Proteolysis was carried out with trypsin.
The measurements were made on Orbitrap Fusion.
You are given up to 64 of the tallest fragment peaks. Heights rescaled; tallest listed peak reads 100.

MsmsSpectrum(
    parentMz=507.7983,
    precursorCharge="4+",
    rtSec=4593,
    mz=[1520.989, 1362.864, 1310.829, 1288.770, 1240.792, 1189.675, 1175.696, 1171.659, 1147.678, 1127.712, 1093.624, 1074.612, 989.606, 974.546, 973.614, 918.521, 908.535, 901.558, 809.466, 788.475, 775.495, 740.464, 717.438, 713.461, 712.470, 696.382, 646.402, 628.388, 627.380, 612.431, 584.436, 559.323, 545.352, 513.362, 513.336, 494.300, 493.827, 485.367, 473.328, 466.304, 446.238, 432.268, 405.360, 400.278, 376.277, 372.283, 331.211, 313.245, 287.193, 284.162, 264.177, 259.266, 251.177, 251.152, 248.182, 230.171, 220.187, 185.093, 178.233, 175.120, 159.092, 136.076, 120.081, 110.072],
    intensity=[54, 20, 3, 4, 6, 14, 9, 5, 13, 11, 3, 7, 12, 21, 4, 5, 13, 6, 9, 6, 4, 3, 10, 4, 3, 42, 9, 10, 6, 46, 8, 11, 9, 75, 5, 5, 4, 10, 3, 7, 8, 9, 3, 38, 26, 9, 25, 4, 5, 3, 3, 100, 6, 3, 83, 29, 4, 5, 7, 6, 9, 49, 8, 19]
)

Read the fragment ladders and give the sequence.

Precursor m/z 507.7983 at 4+ works out to 2027.164 Da neutral mass.

Starting from water plus a proton (19.018), the y series reads from the C-terminus:
y1 175.120: +156.102 = R
y? 331.211: +156.091 = a mass that would fit R, or G + V
y? 446.238: +115.027 = D
y? 559.323: +113.085 = L/I
y? 696.382: +137.059 = H
y? 809.466: +113.084 = L/I
y? 908.535: +99.069 = V
How far from the last y ion to MH+? 1119.64 = a stretch that the mass alone does not identify

b ladder, read from the N-terminal end, beginning with a proton (1.007):
b1 287.193: +286.186 = G with the terminal +229.16
b2 400.278: +113.085 = L/I
b3 513.362: +113.084 = L/I
b4 612.431: +99.069 = V
b5 775.495: +163.064 = Y

Joining the ladders at b 775.495 and y 908.535: 345.15 = a stretch that the mass alone does not identify

So far the sequence reads [TMT6plex]-GLLVY[345.15 Da]VLHLD[156.091 Da]R, with masses in place of the unread parts. Each L may be isoleucine.

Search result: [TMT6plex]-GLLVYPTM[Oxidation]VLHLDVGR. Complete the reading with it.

345.15: PTM[Oxidation], 345.136 by calculation
156.091: VG, 156.090 by calculation
Its calculated mass is 2027.144 Da, and the precursor gives 2027.164.

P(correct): 90%
Fragment ions: 110.072 is immonium H, 136.076 is immonium Y, 175.120 is y1, 230.171 is whole tag, 287.193 is b1, 331.211 is y3, 372.283 is a2, 400.278 is b2, 446.238 is y4, 485.367 is a3, 513.362 is b3, 559.323 is y5, 584.436 is a4, 612.431 is b4, 696.382 is y6, 775.495 is b5, 809.466 is y7, 908.535 is y8, 918.521 is b15-H2O²⁺, 1189.675 is y11-CH4SO